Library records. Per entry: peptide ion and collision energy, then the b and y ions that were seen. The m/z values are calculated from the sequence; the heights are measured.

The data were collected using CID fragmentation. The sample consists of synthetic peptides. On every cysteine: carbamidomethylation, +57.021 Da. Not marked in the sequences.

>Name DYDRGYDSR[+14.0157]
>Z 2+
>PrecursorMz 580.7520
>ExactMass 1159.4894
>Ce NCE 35
pico 885.3373 intens. 100 [b7]
pico 276.1666 intens. 77 [y2]
pico 523.2385 intens. 41 [y8++]
pico 384.1934 intens. 14 [y6++]
pico 770.3104 intens. 10 [b6]
pico 550.2256 intens. 3 [b4]
pico 611.2784 intens. 3 [y5]
pico 189.1346 intens. 2 [y1]
pico 972.3694 intens. 2 [b8]

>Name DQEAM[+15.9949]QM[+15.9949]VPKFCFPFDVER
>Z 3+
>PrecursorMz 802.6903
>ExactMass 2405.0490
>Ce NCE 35
pico 1081.9890 intens. 100 [y17++]
pico 721.3503 intens. 83 [y11++]
pico 1017.4677 intens. 71 [y16++]
pico 981.9492 intens. 42 [y15++]
pico 762.3781 intens. 31 [y6]
pico 965.3703 intens. 29 [b8]
pico 770.8845 intens. 26 [y12++]
pico 908.4315 intens. 21 [y14++]
pico 909.4465 intens. 19 [y7]
pico 844.4022 intens. 16 [y13++]
pico 749.3122 intens. 10 [b12++]
pico 672.8239 intens. 9 [y10++]
pico 373.1354 intens. 8 [b3]
pico 822.8464 intens. 8 [b13++]
pico 1069.4772 intens. 7 [y8]
pico 244.0928 intens. 6 [b2]
pico 381.6927 intens. 6 [y6++]
pico 866.3019 intens. 6 [b7]
pico 1216.5455 intens. 5 [y9]
pico 403.2299 intens. 4 [y3]
pico 444.1725 intens. 4 [b4]
pico 591.2079 intens. 4 [b5]
pico 669.2969 intens. 4 [b11++]
pico 719.2665 intens. 3 [b6]
pico 1002.4205 intens. 3 [b16++]
pico 1051.9547 intens. 3 [b17++]
pico 455.2269 intens. 2 [y7++]
pico 518.2569 intens. 2 [y4]
pico 608.7764 intens. 2 [y9++]
pico 665.3253 intens. 2 [y5]
pico 1116.4760 intens. 2 [b18++]
pico 595.7626 intens. 1 [b10++]
pico 944.9070 intens. 1 [b15++]
pico 1062.4231 intens. 1 [b9]

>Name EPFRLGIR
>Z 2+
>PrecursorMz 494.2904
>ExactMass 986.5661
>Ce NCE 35
pico 429.7690 intens. 100 [y7++]
pico 345.2245 intens. 5 [y3]
pico 458.3085 intens. 5 [y4]
pico 175.1190 intens. 3 [y1]
pico 381.2427 intens. 3 [y6++]
pico 813.4617 intens. 3 [b7]

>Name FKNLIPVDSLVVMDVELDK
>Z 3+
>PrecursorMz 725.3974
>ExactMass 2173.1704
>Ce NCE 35
pico 948.4706 intens. 100 [y8]
pico 616.3817 intens. 97 [b5]
pico 713.4344 intens. 95 [b6]
pico 779.9053 intens. 95 [y14++]
pico 663.3950 intens. 77 [b12++]
pico 849.4022 intens. 77 [y7]
pico 1014.5618 intens. 59 [b9]
pico 957.0262 intens. 56 [b17++]
pico 718.3618 intens. 54 [y6]
pico 1047.5391 intens. 46 [y9]
pico 681.8447 intens. 44 [y12++]
pico 950.0108 intens. 41 [y17++]
pico 613.8608 intens. 33 [b11++]
pico 835.9630 intens. 31 [b15++]
pico 900.4843 intens. 28 [b16++]
pico 603.3348 intens. 26 [y5]
pico 524.2732 intens. 23 [y9++]
pico 564.3266 intens. 21 [b10++]
pico 786.4287 intens. 21 [b14++]
pico 504.2664 intens. 18 [y4]
pico 474.7390 intens. 15 [y8++]
pico 812.5029 intens. 15 [b7]
pico 503.2976 intens. 13 [b4]
pico 507.7846 intens. 13 [b9++]
pico 580.8152 intens. 13 [y10++]
pico 624.3312 intens. 13 [y11++]
pico 375.2238 intens. 10 [y3]
pico 927.5298 intens. 10 [b8]
pico 1014.0583 intens. 10 [y18++]
pico 1127.6459 intens. 10 [b10]
pico 262.1397 intens. 8 [y2]
pico 390.2136 intens. 8 [b3]
pico 425.2048 intens. 8 [y7++]
pico 892.9893 intens. 8 [y16++]
pico 1226.7144 intens. 8 [b11]
pico 276.1707 intens. 5 [b2]
pico 464.2686 intens. 5 [b8++]
pico 357.2209 intens. 3 [b6++]
pico 359.6845 intens. 3 [y6++]
pico 731.3789 intens. 3 [y13++]

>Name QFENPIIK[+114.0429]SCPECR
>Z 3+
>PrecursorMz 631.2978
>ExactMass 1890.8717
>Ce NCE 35
pico 561.2449 intens. 100 [y4]
pico 687.3369 intens. 46 [y10++]
pico 525.7264 intens. 44 [y7++]
pico 808.3076 intens. 26 [y6]
pico 582.2684 intens. 24 [y8++]
pico 808.8796 intens. 24 [y12++]
pico 721.2756 intens. 20 [y5]
pico 405.1768 intens. 7 [b3]
pico 744.3583 intens. 7 [y11++]
pico 842.4407 intens. 7 [b7]
pico 281.1261 intens. 6 [y4++]
pico 335.1496 intens. 6 [y2]
pico 1050.4456 intens. 6 [y7]
pico 361.1414 intens. 5 [y5++]
pico 586.3090 intens. 5 [b9++]
pico 729.3566 intens. 5 [b6]
pico 666.3243 intens. 4 [b10++]
pico 464.1922 intens. 3 [y3]
pico 616.2725 intens. 3 [b5]
pico 882.4138 intens. 3 [y13++]
pico 1163.5295 intens. 3 [y8]
pico 519.2198 intens. 2 [b4]
pico 542.7929 intens. 2 [b8++]
pico 276.1343 intens. 1 [b2]
pico 779.3719 intens. 1 [b12++]
pico 859.3873 intens. 1 [b13++]

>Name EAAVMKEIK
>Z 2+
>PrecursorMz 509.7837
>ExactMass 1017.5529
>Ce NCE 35
pico 260.1969 intens. 100 [y2]
pico 759.3705 intens. 94 [b7]
pico 648.3749 intens. 82 [y5]
pico 409.7439 intens. 51 [y7++]
pico 445.2624 intens. 48 [y8++]
pico 502.2330 intens. 47 [b5]
pico 630.3279 intens. 43 [b6]
pico 436.7310 intens. 38 [b8++]
pico 374.2253 intens. 37 [y6++]
pico 872.4546 intens. 37 [b8]
pico 371.1925 intens. 35 [b4]
pico 818.4804 intens. 29 [y7]
pico 747.4433 intens. 28 [y6]
pico 389.2395 intens. 26 [y3]
pico 201.0870 intens. 23 [b2]
pico 272.1241 intens. 23 [b3]
pico 517.3344 intens. 18 [y4]
pico 324.6911 intens. 15 [y5++]
pico 147.1128 intens. 14 [y1]
pico 315.6676 intens. 9 [b6++]
pico 380.1889 intens. 9 [b7++]
pico 259.1708 intens. 6 [y4++]
pico 889.5176 intens. 3 [y8]

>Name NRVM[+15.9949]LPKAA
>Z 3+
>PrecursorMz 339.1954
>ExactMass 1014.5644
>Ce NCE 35
pico 386.2398 intens. 100 [y4]
pico 259.1312 intens. 46 [b4++]
pico 315.6732 intens. 40 [b5++]
pico 373.2175 intens. 38 [y7++]
pico 517.2551 intens. 31 [b4]
pico 499.3239 intens. 20 [y5]
pico 463.7657 intens. 17 [b8++]
pico 271.1513 intens. 15 [b2]
pico 323.6833 intens. 13 [y6++]
pico 370.2197 intens. 12 [b3]
pico 193.6235 intens. 9 [y4++]
pico 451.2680 intens. 5 [y8++]
pico 250.1656 intens. 4 [y5++]
pico 630.3392 intens. 3 [b5]
pico 289.1870 intens. 2 [y3]
pico 428.2471 intens. 1 [b7++]
pico 646.3593 intens. 1 [y6]

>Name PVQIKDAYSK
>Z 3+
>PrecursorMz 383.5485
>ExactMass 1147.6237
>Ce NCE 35
pico 468.2453 intens. 100 [y4]
pico 526.2928 intens. 83 [y9++]
pico 583.2722 intens. 41 [y5]
pico 325.1870 intens. 36 [b3]
pico 476.7585 intens. 30 [y8++]
pico 341.2001 intens. 23 [b6++]
pico 438.2711 intens. 19 [b4]
pico 197.1284 intens. 18 [b2]
pico 397.2082 intens. 13 [y3]
pico 356.1872 intens. 10 [y6++]
pico 147.1128 intens. 9 [y1]
pico 234.1448 intens. 9 [y2]
pico 458.2504 intens. 9 [b8++]
pico 412.7292 intens. 8 [y7++]
pico 566.3661 intens. 6 [b5]
pico 199.1077 intens. 5 [y3++]
pico 501.7664 intens. 5 [b9++]
pico 824.4512 intens. 5 [y7]
pico 711.3672 intens. 4 [y6]
pico 292.1397 intens. 3 [y5++]
pico 283.6867 intens. 2 [b5++]
pico 681.3930 intens. 1 [b6]

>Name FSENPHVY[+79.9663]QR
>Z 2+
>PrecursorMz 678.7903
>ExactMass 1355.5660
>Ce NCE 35
pico 879.3873 intens. 100 [y6]
pico 546.2072 intens. 50 [y3]
pico 605.2560 intens. 42 [y9++]
pico 645.2756 intens. 39 [y4]
pico 391.6709 intens. 38 [y5++]
pico 478.1932 intens. 37 [b4]
pico 440.1973 intens. 32 [y6++]
pico 497.2188 intens. 22 [y7++]
pico 782.3345 intens. 20 [y5]
pico 811.3734 intens. 20 [b7]
pico 712.3049 intens. 19 [b6]
pico 561.7401 intens. 17 [y8++]
pico 591.7344 intens. 12 [b9++]
pico 356.6561 intens. 10 [b6++]
pico 1182.4615 intens. 9 [b9]
pico 1209.5049 intens. 9 [y9]
pico 235.1077 intens. 8 [b2]
pico 575.2460 intens. 8 [b5]
pico 993.4302 intens. 8 [y7]
pico 1054.4030 intens. 7 [b8]
pico 303.1775 intens. 6 [y2]
pico 364.1503 intens. 6 [b3]
pico 527.7051 intens. 3 [b8++]
pico 1122.4728 intens. 3 [y8]
pico 406.1903 intens. 2 [b7++]

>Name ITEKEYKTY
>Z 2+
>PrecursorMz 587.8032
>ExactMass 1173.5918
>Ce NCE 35
pico 892.4775 intens. 100 [b7]
pico 497.2662 intens. 57 [b8++]
pico 283.1288 intens. 48 [y2]
pico 764.3825 intens. 35 [b6]
pico 472.2766 intens. 34 [b4]
pico 531.2611 intens. 30 [y8++]
pico 960.4673 intens. 29 [y7]
pico 601.3192 intens. 23 [b5]
pico 831.4247 intens. 22 [y6]
pico 574.2871 intens. 17 [y4]
pico 703.3297 intens. 17 [y5]
pico 480.7373 intens. 11 [y7++]
pico 1061.5150 intens. 11 [y8]
pico 182.0812 intens. 10 [y1]
pico 215.1390 intens. 10 [b2]
pico 411.2238 intens. 10 [y3]
pico 446.7424 intens. 10 [b7++]
pico 416.2160 intens. 6 [y6++]
pico 993.5251 intens. 6 [b8]
pico 344.1816 intens. 2 [b3]

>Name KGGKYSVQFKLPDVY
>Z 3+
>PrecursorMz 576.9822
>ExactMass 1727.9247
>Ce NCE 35
pico 774.4327 intens. 100 [b14++]
pico 800.9221 intens. 31 [y14++]
pico 724.8984 intens. 11 [b13++]
pico 182.0812 intens. 8 [y1]
pico 618.8586 intens. 7 [b11++]
pico 441.2420 intens. 5 [y7++]
pico 881.4767 intens. 4 [y7]
pico 493.2293 intens. 3 [y4]
pico 562.3166 intens. 3 [b10++]
pico 281.1496 intens. 2 [y2]
pico 505.2713 intens. 2 [y8++]
pico 554.8055 intens. 2 [y9++]
pico 606.3134 intens. 2 [y5]
pico 720.4039 intens. 2 [b7]
pico 734.4083 intens. 2 [y6]
pico 424.7349 intens. 1 [b8++]
pico 772.4114 intens. 1 [y13++]
pico 1009.5353 intens. 1 [y8]